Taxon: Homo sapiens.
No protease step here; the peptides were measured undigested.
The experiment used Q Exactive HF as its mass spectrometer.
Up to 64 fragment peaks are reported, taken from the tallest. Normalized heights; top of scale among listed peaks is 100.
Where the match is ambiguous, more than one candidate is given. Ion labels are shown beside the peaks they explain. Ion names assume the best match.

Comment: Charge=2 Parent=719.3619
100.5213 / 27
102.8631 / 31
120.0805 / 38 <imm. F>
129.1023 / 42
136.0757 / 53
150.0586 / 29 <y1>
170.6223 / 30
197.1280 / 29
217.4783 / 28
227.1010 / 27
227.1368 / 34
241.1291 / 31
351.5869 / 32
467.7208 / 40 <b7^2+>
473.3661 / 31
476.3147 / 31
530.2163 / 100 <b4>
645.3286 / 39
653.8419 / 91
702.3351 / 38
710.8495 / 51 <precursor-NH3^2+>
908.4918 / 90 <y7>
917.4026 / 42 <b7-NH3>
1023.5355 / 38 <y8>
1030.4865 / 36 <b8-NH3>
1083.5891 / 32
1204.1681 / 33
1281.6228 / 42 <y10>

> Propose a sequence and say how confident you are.
REEDFTRILQM (99%)

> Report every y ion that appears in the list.
y1, y7, y8 and y10.

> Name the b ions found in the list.
b4 and b7.